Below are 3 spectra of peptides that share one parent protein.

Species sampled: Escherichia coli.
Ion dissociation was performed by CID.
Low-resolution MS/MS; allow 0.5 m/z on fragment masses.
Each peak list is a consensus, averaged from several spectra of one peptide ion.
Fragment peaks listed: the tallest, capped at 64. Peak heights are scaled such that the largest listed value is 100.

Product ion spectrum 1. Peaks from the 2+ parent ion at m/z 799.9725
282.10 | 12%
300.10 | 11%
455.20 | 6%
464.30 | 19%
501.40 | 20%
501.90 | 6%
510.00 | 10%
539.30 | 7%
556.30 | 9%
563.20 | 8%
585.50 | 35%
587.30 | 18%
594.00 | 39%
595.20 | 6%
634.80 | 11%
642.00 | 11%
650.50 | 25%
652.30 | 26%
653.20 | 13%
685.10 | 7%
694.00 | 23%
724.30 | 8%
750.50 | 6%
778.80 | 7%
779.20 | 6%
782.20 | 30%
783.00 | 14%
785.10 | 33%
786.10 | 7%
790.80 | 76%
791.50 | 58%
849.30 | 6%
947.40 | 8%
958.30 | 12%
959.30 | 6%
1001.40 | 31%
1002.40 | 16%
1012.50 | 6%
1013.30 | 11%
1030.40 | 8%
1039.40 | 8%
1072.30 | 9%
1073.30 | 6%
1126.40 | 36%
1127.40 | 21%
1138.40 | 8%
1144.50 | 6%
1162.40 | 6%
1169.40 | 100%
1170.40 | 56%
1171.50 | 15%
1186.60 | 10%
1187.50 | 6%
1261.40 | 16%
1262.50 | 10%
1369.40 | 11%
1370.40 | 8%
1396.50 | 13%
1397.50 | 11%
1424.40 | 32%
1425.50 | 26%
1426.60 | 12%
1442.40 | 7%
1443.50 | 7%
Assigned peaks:
p-H2O^2 790.80
y11^2 594.00
b14 1424.40
y9-NH3 1001.40
b14+i 1425.50
y6 652.30
y12^2 650.50
y13^2 694.00
b13 1261.40
y9-NH3+i 1002.40
y6+i 653.20
b3-H2O 282.10
b3 300.10
b5 or y9^2 510.00
b13+i 1262.50
y11 1186.60
b9 947.40
b6-H2O 563.20
y11+i 1187.50
b12 1162.40
y14^2 750.50
b12-H2O 1144.50
ID: VISLPAPLRGSAVYR
Posterior probability: 99%

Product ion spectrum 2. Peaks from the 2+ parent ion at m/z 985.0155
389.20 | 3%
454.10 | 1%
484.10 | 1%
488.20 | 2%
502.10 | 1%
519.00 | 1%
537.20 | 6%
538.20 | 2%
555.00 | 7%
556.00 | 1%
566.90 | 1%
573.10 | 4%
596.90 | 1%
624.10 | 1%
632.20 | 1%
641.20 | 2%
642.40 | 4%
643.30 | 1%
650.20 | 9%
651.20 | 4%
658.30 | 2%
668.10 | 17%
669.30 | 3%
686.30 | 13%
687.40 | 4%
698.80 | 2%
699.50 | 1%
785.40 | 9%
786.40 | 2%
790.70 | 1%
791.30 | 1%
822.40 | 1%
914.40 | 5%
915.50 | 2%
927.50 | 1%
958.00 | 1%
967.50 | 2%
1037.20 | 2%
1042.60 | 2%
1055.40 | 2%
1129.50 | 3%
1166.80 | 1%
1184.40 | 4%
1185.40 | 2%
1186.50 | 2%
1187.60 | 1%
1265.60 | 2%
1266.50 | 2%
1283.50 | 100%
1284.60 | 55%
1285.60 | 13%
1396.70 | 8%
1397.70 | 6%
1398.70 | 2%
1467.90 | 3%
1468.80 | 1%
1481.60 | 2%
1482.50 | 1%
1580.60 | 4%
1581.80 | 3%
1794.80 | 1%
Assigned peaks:
y12 1283.50
y12+i 1284.60
b7-H2O 668.10
b7 686.30
y7 785.40
y13 1396.70
b6-H2O 555.00
y13+i 1397.70
y8 914.40
b6 573.10
b16 1580.60
b7+i 687.40
y12^2 642.40
b12 1184.40
y14 1467.90
y10 1129.50
y11 1186.50
y13^2 698.80
y9 1042.60
y7+i 786.40
a7 658.30
y4 488.20
y8+i 915.50
b12+i 1185.40
y14+i 1468.80
y11+i 1187.60
b6-H2O+i 556.00
ID: TTADLALPGSQEPAEVTLR
Posterior probability: 99%

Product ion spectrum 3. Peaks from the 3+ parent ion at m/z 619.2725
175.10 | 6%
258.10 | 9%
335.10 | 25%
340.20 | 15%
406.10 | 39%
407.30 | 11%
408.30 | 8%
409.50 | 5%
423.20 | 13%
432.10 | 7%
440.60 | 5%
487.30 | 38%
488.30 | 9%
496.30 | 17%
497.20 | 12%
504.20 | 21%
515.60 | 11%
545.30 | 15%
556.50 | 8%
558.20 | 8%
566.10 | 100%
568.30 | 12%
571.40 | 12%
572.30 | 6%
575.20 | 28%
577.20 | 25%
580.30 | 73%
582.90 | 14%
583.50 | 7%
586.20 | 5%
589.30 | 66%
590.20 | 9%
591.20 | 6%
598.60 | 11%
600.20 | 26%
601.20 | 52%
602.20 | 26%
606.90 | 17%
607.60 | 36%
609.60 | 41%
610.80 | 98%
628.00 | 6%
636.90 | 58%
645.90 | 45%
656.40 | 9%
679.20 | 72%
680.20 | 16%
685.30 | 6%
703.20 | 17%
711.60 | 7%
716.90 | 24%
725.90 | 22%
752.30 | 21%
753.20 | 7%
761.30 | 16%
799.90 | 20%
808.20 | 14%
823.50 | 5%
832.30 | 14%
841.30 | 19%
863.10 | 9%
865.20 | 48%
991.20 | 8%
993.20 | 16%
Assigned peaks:
y4 566.10
b11-H2O^2 580.30
y5 679.20
b11^2 589.30
b12-H2O^2 636.90
y7 865.20
b12^2 645.90
y3 406.10
b9-H2O^2 487.30
y2 335.10
y9^2 577.20
b13-H2O^2 716.90
b13^2 725.90
b14-H2O^2 752.30
y14^2 799.90
b15^2 841.30
b7 703.20
b9^2 496.30
b14^2 761.30
y8 993.20
y5+i 680.20
b5 545.30
y5^2 or b3-NH3 340.20
b15-H2O^2 832.30
y6 808.20
b8-H2O^2 423.20
y9-H2O^2 568.30
y3+i 407.30
b10-H2O^2 515.60
y11^2 656.40
b2 258.10
b8^2 432.10
y1 175.10
b7-H2O 685.30
y10^2 628.00
ID: TRVGMGTC[+57.0215]QGELC[+57.0215]AC[+57.0215]R
Posterior probability: 99%

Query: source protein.
Anaerobic glycerol-3-phosphate dehydrogenase subunit A (glpA, P0A9C0).

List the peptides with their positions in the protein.
TTADLALPGSQEPAEVTLR (380-398), VISLPAPLRGSAVYR (400-414), TRVGMGTCQGELCACR (463-478).

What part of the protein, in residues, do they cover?
Covered residues: 50/542 (9%).